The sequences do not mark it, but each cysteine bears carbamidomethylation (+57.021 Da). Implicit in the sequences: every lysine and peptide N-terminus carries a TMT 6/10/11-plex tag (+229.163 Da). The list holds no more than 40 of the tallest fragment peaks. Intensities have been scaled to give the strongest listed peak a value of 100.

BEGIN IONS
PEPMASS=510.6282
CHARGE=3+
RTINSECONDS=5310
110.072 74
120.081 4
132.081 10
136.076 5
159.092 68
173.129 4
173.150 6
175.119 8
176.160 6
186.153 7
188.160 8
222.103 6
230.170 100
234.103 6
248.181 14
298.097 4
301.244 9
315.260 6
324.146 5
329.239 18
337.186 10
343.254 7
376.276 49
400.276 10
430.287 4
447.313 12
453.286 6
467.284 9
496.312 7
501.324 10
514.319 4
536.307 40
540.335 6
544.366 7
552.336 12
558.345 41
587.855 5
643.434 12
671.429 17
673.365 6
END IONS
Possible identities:
1. VATGIWHCK: secure
Modified residues: only the fixed ones
Share of listed intensity explained: 75%
Backbone bonds with an ion: 8 of 8
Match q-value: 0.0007
Measured neutral mass: 1528.863 Da
Order not shown by the fragments: none
Peak annotations: 376.276 -> y1, 536.307 -> y2, 673.365 -> y3, 337.186 -> y3^2+, 329.239 -> b1, 400.276 -> b2, 501.324 -> b3, 558.345 -> b4, 671.429 -> b5, 540.335 -> b4-H2O, 301.244 -> a1, 643.434 -> a5, 298.097 -> int(HC), 324.146 -> int(WH), 110.072 -> immonium H, 159.092 -> immonium W, 230.170 -> whole tag

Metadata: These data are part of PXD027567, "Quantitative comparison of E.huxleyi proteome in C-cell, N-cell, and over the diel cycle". The sample was obtained from Emiliania huxleyi. Digestion: trypsin. Tandem mass spectra were obtained on Q Exactive HF by means of HCD fragmentation.